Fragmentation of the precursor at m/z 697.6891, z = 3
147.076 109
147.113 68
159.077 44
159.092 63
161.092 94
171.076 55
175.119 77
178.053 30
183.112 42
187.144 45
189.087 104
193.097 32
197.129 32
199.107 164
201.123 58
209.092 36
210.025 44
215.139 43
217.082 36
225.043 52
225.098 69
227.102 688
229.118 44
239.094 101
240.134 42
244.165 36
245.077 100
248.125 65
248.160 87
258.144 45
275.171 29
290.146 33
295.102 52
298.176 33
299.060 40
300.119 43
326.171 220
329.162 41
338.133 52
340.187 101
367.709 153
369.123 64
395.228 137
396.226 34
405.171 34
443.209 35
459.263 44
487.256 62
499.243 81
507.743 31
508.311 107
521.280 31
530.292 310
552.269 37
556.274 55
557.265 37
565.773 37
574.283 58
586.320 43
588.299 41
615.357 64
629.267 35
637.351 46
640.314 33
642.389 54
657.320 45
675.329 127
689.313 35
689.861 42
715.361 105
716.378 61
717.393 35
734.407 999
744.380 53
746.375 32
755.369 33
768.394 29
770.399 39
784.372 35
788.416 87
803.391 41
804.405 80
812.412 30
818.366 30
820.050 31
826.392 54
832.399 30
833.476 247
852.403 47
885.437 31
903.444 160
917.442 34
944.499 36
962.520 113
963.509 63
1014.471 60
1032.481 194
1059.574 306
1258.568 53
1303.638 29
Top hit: TSEKQTLDEPEVPEIFTK
Probability: 99%
Calculated mass: 2090.0419 Da | Precursor error: +1.7 ppm | Matched intensity: 70% | Cleavages seen: 14 of 17 | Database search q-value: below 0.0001 | Stretches of unproven order: T1-S2, E3-Q5
Fragment ions: 147.113 (y1), 161.092 (a2), 171.076 (b2-H2O), 187.144 (int(TL-CO)), 189.087 (b2), 197.129 (int(VP)), 199.107 (int(EP-CO)), 201.123 (int(LD-CO)), 209.092 (int(EP-H2O)), 215.139 (int(TL)), 217.082 (int(SE)), 227.102 (int(EP)), 229.118 (int(LD)), 240.134 (int(EK-H2O)), 245.077 (int(DE)), 248.160 (y2), 258.144 (int(EK)), 300.119 (b3-H2O), 326.171 (int(PEV)), 329.162 (b6-H2O 2+), 340.187 (int(PEI)), 367.709 (y6 2+), 395.228 (y3), 487.256 (int(PEIF)), 507.743 (b9-H2O 2+), 508.311 (y4), 521.280 (y9-H2O 2+), 530.292 (y9 2+), 552.269 (int(PEVPE)), 556.274 (b5-H2O), 557.265 (b5-NH3), 574.283 (b5), 588.299 (int(PEIFT)), 637.351 (y5), 657.320 (b6-H2O), 675.329 (b6), 734.407 (y6), 770.399 (b7-H2O), 788.416 (b7), 833.476 (y7), 885.437 (b8-H2O), 903.444 (b8), 944.499 (y8-H2O), 962.520 (y8), 1014.471 (b9-H2O), 1032.481 (b9), 1059.574 (y9), 1258.568 (b11), 1303.638 (y11)

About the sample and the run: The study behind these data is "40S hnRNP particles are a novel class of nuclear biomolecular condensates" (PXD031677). Source organism: Homo sapiens. The enzyme used for digestion was trypsin.